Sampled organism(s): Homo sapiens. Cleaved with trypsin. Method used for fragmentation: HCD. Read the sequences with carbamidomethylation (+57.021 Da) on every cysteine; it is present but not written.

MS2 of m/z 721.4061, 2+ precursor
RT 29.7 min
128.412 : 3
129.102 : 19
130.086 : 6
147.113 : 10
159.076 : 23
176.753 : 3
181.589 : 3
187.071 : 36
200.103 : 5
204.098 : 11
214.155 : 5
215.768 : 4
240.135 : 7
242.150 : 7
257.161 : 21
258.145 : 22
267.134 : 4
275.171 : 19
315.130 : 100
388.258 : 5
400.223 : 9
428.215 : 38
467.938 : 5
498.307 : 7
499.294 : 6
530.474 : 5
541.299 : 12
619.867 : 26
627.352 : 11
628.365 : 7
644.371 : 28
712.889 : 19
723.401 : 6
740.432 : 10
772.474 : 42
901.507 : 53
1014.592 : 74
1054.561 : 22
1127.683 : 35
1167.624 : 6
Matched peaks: 129.10 y1-H2O, 130.09 y1-NH3, 147.11 y1, 159.08 a2, 187.07 b2, 200.10 int(AQ), 214.16 int(QI-CO), 242.15 int(QI), 257.16 y2-H2O, 258.15 y2-NH3, 275.17 y2, 315.13 b3, 388.26 y3, 428.22 b4, 498.31 y4-H2O, 499.29 y4-NH3, 541.30 b5, 619.87 y10-NH3++, 627.35 y5-NH3, 628.37 y10++, 644.37 y5, 712.89 precursor-NH3++, 772.47 y6, 901.51 y7, 1014.59 y8, 1054.56 b9, 1127.68 y9, 1167.62 b10
Proposed peptides:
- DAQILEKQQIQK (prob. 99%)
Formula: C62H108N18O21
Theoretical neutral mass: 1440.7936 Da
Mass error: +2.8 ppm
Bond coverage: 9 of 11
From protein: Cilia- and flagella-associated protein 45 (CFAP45, Q9UL16)
Protein's organism: Homo sapiens